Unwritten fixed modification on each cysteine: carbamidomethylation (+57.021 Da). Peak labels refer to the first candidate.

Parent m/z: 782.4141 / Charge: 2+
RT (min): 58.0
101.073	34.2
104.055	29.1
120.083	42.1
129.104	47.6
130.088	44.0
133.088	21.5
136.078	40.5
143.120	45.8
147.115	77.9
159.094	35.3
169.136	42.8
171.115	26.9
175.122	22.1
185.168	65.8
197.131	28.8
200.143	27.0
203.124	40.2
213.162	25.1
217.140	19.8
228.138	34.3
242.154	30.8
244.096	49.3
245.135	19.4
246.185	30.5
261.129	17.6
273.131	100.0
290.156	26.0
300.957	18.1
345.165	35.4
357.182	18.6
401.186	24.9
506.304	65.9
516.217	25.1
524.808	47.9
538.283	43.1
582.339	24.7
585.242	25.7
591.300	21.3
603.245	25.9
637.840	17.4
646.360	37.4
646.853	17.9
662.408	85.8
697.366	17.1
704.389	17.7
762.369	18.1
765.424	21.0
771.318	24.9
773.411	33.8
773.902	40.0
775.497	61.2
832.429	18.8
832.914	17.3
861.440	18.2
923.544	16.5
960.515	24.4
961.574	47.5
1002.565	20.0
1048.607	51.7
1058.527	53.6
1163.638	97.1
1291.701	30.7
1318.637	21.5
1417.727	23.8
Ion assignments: [(147.115, "y(1)+"), (246.185, "y(2)+"), (506.304, "y(4)+"), (662.408, "y(5)+"), (775.497, "y(6)+"), (961.574, "y(7)+"), (1048.607, "y(8)+"), (524.808, "y(8)++"), (1163.638, "y(9)+"), (1291.701, "y(10)+"), (646.360, "y(10)++"), (273.131, "b(2)+"), (401.186, "b(3)+"), (516.217, "b(4)+"), (603.245, "b(5)+"), (1058.527, "b(8)+"), (1318.637, "b(10)+"), (1417.727, "b(11)+"), (129.104, "y(1)-H2O+"), (130.088, "y(1)-NH3+"), (637.840, "y(10)-NH3++"), (585.242, "b(5)-H2O+"), (771.318, "b(6)-H2O+"), (245.135, "a(2)+"), (773.411, "p-H2O++"), (773.902, "p-NH3++"), (242.154, "internal-LQ"), (244.096, "internal-QD"), (261.129, "internal-PY"), (357.182, "internal-LQD"), (101.073, "imm. Q"), (104.055, "imm. M"), (136.078, "imm. Y"), (159.094, "imm. W")]
Peptide call: [+27.9949]-MLQDSWIRPYVK (confidence 85%)
Modifications: formylation on the N-terminus | Monoisotopic mass: 1562.7915 Da | Matched intensity: 63% | Measured neutral mass: 1562.814 Da | Order not shown by the fragments: M1-L2, P9-Y10

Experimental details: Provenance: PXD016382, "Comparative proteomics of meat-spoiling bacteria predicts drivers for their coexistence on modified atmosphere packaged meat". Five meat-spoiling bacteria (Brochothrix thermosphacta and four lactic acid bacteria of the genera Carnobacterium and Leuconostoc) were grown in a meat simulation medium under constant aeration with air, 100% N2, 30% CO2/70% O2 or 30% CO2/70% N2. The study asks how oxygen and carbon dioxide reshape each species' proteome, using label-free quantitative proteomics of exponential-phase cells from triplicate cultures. Conditions of this sample: material: bacterial cells; medium: meat simulation medium; time: exponential growth phase. enzyme=trypsin. Spectra from Q Exactive HF-X, fragmentation method HCD.